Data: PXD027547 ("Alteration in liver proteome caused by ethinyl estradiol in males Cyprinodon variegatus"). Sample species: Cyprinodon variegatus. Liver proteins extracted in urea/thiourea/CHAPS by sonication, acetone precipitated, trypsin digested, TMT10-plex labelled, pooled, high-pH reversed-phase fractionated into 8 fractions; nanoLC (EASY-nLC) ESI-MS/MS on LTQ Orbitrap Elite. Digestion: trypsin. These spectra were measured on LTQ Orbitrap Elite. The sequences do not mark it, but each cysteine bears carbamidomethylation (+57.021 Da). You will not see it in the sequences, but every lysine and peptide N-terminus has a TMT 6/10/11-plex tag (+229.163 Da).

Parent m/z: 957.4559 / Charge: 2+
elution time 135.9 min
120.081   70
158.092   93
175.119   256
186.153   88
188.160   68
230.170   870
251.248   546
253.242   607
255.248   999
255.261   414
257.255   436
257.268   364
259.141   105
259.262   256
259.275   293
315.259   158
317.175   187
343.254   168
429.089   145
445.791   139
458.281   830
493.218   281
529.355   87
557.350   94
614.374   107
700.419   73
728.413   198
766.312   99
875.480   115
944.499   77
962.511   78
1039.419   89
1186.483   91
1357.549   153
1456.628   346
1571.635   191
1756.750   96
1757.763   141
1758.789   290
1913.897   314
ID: LDVGNFSWGSEGCTR
How sure: confident, 99%
Intensity explained: 49% | Bonds covered: 10 of 14 | Taxon: Cyprinodon variegatus | Precursor neutral mass: 1912.897 Da | Order taken from the database: G9-E11, G12-T14
Matched peaks: 175.119 y1+; 493.218 y4+; 766.312 y7+; 1039.419 y9+; 1186.483 y10+; 1357.549 y12+; 1456.628 y13+; 1571.635 y14+; 343.254 b1+; 458.281 b2+; 557.350 b3+; 614.374 b4+; 728.413 b5+; 875.480 b6+; 962.511 b7+; 158.092 y1-NH3+; 259.141 y2-NH3+; 944.499 b7-H2O+; 315.259 a1+; 529.355 a3+; 700.419 a5+; 1913.897 p+; 120.081 F immonium; 230.170 tag ion